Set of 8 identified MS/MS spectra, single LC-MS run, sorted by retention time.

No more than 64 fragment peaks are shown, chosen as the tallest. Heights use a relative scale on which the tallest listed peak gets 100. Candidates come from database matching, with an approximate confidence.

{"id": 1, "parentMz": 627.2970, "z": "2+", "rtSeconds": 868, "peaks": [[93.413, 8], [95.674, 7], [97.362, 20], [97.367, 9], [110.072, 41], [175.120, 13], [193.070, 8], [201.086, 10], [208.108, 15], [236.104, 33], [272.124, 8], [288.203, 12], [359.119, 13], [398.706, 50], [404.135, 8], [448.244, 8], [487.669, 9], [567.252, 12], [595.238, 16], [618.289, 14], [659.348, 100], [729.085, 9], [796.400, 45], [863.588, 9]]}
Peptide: GADDVHGAGGELR (prob. 90%)
Ion assignments: imm. H at 110.072 | y1 at 175.120 | y2 at 288.203 | b4 at 359.119 | y8^2 at 398.706 | y9^2 at 448.244 | a6 at 567.252 | b6 at 595.238 | precursor-18^2 at 618.289 | y7 at 659.348 | y8 at 796.400

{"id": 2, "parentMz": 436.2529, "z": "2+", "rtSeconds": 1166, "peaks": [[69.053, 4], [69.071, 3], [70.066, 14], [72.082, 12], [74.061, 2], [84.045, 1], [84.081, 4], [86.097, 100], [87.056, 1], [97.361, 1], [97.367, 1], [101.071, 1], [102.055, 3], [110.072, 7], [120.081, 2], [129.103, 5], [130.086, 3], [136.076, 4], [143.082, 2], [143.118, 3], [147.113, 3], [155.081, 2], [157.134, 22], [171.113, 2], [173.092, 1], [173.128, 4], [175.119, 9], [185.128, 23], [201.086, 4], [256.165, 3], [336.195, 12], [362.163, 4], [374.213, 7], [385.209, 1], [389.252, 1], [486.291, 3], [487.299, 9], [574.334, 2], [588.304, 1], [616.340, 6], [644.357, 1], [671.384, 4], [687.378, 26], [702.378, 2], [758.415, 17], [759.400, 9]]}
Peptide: IAAEIAQR (prob. 99%)
Ion assignments: imm. E-18 at 84.045 | imm. L/I at 86.097 | imm. Q at 101.071 | imm. E at 102.055 | AA internal at 143.082 | a2 at 157.134 | AE-28 internal at 173.092 | y1 at 175.119 | b2 at 185.128 | AE internal at 201.086 | b3 at 256.165 | y3 at 374.213 | b4 at 385.209 | y4 at 487.299 | y5 at 616.340 | y6 at 687.378 | y7 at 758.415

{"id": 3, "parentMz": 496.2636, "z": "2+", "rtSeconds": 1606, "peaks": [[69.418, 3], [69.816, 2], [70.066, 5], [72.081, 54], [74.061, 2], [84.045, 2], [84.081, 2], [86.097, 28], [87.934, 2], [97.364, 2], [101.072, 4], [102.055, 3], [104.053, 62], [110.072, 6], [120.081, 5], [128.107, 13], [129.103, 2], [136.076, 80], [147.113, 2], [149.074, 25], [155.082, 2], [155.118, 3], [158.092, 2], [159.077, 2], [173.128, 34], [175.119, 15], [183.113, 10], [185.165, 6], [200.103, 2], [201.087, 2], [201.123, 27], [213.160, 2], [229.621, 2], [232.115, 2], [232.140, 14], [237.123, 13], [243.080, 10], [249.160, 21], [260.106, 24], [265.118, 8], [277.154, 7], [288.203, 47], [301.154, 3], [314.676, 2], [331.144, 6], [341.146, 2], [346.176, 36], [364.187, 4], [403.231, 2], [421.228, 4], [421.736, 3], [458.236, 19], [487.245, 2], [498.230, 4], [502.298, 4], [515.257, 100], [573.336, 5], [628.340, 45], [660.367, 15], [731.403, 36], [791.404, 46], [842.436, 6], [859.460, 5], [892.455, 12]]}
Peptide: VTYLGPEGR (prob. 99%)
Ion assignments: imm. P at 70.066 | imm. V at 72.081 | imm. T at 74.061 | imm. E-18 at 84.045 | imm. L/I at 86.097 | imm. E at 102.055 | imm. Y at 136.076 | GP internal at 155.082 | y1-17 at 158.092 | a2 at 173.128 | y1 at 175.119 | b2-18 at 183.113 | b2 at 201.123 | y4^2 at 229.621 | y2 at 232.140 | TY-28 internal at 237.123 | YL-28 internal at 249.160 | TY internal at 265.118 | YL internal at 277.154 | y6^2 at 314.676 | GPEG internal at 341.146 | b3-18 at 346.176 | b3 at 364.187 | y4 at 458.236 | y5-17 at 498.230 | y5 at 515.257 | y6 at 628.340 | y7 at 791.404 | y8 at 892.455
Likely interfering peptide: MQASAVDIR (2+, m/z 495.75): b2 at 260.106 | y2 at 288.203 | b3 at 331.144 | y3 at 403.231 | y4 at 502.298 | y5 at 573.336 | y6 at 660.367 | y7 at 731.403 | y8 at 859.460

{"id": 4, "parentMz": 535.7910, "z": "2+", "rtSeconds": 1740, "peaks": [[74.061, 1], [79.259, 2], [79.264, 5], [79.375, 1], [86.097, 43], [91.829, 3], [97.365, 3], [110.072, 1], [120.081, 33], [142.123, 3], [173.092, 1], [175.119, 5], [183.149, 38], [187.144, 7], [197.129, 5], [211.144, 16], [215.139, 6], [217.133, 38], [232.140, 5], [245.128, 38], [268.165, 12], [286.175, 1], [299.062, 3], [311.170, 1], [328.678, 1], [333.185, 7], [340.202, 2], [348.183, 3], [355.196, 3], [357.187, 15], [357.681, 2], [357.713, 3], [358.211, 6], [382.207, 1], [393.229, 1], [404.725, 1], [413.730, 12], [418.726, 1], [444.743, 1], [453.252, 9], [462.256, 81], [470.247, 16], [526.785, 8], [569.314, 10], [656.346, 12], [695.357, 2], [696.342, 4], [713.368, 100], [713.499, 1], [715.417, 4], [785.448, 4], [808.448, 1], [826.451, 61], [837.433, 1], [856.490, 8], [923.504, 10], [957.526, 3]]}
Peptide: FPIGSVHTGR (prob. 99%)
Ion assignments: imm. T at 74.061 | imm. L/I at 86.097 | imm. H at 110.072 | imm. F at 120.081 | y1 at 175.119 | PI-28 internal at 183.149 | PI internal at 211.144 | a2 at 217.133 | y2 at 232.140 | b2 at 245.128 | PIG internal at 268.165 | y6^2 at 328.678 | y3 at 333.185 | b3-18 at 340.202 | y7-18^2 at 348.183 | PIGS internal at 355.196 | y7^2 at 357.187 | b3 at 358.211 | y8-18^2 at 404.725 | y8^2 at 413.730 | y9-18^2 at 453.252 | y9^2 at 462.256 | y4 at 470.247 | precursor-18^2 at 526.785 | y5 at 569.314 | y6 at 656.346 | y7-18 at 695.357 | y7-17 at 696.342 | y7 at 713.368 | y8-18 at 808.448 | y8 at 826.451 | y9 at 923.504

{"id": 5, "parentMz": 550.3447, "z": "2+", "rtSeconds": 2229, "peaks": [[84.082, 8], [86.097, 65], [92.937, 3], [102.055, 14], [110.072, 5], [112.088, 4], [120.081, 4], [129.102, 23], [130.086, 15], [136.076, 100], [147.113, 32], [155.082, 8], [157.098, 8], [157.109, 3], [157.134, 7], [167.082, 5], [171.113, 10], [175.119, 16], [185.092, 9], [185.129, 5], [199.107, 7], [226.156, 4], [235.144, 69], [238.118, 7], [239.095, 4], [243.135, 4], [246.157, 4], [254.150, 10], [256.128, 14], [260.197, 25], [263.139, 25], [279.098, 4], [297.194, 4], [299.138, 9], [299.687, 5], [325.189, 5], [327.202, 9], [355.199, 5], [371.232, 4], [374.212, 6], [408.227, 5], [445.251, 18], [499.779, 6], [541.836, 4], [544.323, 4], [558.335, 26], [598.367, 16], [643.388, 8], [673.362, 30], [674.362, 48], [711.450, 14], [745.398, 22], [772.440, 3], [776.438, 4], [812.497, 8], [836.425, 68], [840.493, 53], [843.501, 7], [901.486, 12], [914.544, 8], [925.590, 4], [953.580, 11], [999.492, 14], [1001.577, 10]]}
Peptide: RVVTAALEIK (prob. 90%)
Ion assignments: imm. K-17 at 84.082 | imm. L/I at 86.097 | imm. E at 102.055 | imm. R-17 at 112.088 | y1-18 at 129.102 | y1-17 at 130.086 | y1 at 147.113 | y2 at 260.197 | b6^2 at 299.687 | y3-18 at 371.232 | precursor-17^2 at 541.836 | b6 at 598.367 | b7 at 711.450 | a8 at 812.497 | b8 at 840.493 | b9 at 953.580
Likely interfering peptide: VYYDLAQAR (2+, m/z 549.78): y1 at 175.119 | y2 at 246.157 | b2 at 263.139 | y3 at 374.212 | y4 at 445.251 | y5 at 558.335 | y6 at 673.362 | y7 at 836.425 | y8 at 999.492

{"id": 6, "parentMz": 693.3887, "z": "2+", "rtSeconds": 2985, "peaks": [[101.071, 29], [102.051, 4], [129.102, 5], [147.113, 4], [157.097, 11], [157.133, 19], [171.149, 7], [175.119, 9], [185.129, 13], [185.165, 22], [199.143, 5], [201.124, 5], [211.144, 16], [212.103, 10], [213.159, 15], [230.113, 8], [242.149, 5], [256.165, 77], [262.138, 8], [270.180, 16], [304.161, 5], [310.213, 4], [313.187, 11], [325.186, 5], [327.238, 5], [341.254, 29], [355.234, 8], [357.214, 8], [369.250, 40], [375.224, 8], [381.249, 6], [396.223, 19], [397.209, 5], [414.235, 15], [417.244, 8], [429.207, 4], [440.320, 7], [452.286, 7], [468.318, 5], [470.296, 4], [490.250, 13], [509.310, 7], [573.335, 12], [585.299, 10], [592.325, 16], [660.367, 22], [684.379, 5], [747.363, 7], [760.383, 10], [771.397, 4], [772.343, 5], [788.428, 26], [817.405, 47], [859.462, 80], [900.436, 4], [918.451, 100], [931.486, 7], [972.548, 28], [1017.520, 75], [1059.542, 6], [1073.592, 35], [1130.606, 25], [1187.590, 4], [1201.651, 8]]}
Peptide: VGVIVTGGNVDLDK (prob. 90%)
Ion assignments: a2 at 129.102 | y1 at 147.113 | b2 at 157.097 | VI-28 internal at 185.165 | VT internal at 201.124 | VI internal at 213.159 | b3 at 256.165 | y2 at 262.138 | GVI internal at 270.180 | a4 at 341.254 | y3-18 at 357.214 | b4 at 369.250 | y3 at 375.224 | a5 at 440.320 | b5 at 468.318 | y4 at 490.250 | precursor-18^2 at 684.379 | y7 at 760.383 | y8 at 817.405 | y9-18 at 900.436 | y9 at 918.451 | y10 at 1017.520 | y11 at 1130.606
Likely interfering peptide: ALQTLAQSGVLER (2+, m/z 693.39): y1 at 175.119 | b2 at 185.129 | y2 at 304.161 | b3 at 313.187 | b4 at 414.235 | y3 at 417.244 | y5 at 573.335 | y6 at 660.367 | y7 at 788.428 | y8 at 859.462 | y9 at 972.548 | y10 at 1073.592 | y11 at 1201.651

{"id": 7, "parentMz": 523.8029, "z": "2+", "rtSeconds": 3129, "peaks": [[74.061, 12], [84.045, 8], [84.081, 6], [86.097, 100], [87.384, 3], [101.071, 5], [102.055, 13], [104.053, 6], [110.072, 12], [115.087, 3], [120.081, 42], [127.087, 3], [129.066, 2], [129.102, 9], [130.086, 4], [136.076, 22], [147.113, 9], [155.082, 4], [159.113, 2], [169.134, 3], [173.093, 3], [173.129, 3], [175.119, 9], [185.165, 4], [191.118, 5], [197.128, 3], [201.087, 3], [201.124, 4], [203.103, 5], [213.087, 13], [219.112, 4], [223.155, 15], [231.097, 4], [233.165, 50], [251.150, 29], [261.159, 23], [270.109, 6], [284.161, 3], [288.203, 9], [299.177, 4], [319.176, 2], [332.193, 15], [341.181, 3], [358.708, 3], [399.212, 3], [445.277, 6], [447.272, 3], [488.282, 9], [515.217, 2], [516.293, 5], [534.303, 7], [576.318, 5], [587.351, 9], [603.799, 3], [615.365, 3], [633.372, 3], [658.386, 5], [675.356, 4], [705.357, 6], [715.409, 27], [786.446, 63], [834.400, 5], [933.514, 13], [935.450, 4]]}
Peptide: IFAGAVAEIR (prob. 99%)
Ion assignments: imm. E-18 at 84.045 | imm. L/I at 86.097 | AG-28 internal at 101.071 | imm. E at 102.055 | imm. F at 120.081 | AG internal at 129.066 | AE-28 internal at 173.093 | y1 at 175.119 | FA-28 internal at 191.118 | AE internal at 201.087 | FA internal at 219.112 | a2 at 233.165 | b2 at 261.159 | y2 at 288.203 | b3 at 332.193 | y4 at 488.282 | y5 at 587.351 | y6 at 658.386 | y7 at 715.409 | y8 at 786.446 | y9 at 933.514
Likely interfering peptide: HIPVSVTEEMIGQK (3+, m/z 523.28): y1 at 147.113 | b2 at 251.150 | y4 at 445.277 | b4 at 447.272 | b5 at 534.303 | y5 at 576.318 | b6 at 633.372 | y6 at 705.357 | y7 at 834.400 | y8 at 935.450

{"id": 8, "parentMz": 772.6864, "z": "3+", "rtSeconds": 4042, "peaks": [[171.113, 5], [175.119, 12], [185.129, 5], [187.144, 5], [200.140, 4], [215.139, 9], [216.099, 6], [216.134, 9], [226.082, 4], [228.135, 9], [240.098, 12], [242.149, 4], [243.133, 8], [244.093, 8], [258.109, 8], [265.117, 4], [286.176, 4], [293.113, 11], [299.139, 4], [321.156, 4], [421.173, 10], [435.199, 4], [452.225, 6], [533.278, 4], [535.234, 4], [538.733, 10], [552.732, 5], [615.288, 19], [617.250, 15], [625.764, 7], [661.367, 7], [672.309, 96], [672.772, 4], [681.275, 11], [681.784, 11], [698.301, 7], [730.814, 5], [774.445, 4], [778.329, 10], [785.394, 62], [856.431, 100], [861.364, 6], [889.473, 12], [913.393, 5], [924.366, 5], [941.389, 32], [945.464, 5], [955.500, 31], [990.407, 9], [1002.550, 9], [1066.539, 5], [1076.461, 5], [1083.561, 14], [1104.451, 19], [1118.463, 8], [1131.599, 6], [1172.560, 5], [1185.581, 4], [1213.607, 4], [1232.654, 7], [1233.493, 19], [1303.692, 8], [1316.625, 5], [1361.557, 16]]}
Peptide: NEPHGGWYYEQVALGYNYR (prob. 99%)
Ion assignments: VA internal at 171.113 | y1 at 175.119 | AL internal at 185.129 | QV-28 internal at 200.140 | a2 at 216.099 | b2-18 at 226.082 | QV internal at 228.135 | EQ-18 internal at 240.098 | ALG internal at 242.149 | b2 at 244.093 | EQ internal at 258.109 | YE-28 internal at 265.117 | YE internal at 293.113 | y2-17 at 321.156 | YEQ internal at 421.173 | y3-17 at 435.199 | y3 at 452.225 | b9^2 at 552.732 | y4 at 615.288 | b10^2 at 617.250 | y5 at 672.309 | b11-17^2 at 672.772 | b11^2 at 681.275 | PHGGWY internal at 698.301 | b12^2 at 730.814 | b7 at 778.329 | y6 at 785.394 | y7 at 856.431 | a8 at 913.393 | b8-17 at 924.366 | b8 at 941.389 | y8 at 955.500 | y9-17 at 1066.539 | a9 at 1076.461 | y9 at 1083.561 | b9 at 1104.451 | b10 at 1233.493 | b11 at 1361.557
Likely interfering peptide: IEATEIDISALSAGR (2+, m/z 773.41): b2 at 243.133 | y7 at 661.367 | y8 at 774.445 | y9 at 889.473 | y11 at 1131.599 | y12 at 1232.654 | y13 at 1303.692

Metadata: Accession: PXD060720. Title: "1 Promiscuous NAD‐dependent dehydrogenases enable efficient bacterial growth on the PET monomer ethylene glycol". The sample material stems from Paracoccus denitrificans SD1. Conditions of this sample: material: cells. The protein sample was treated with trypsin for digestion. The peptide ions were fragmented by HCD; the mass spectrometer was Orbitrap Exploris 480.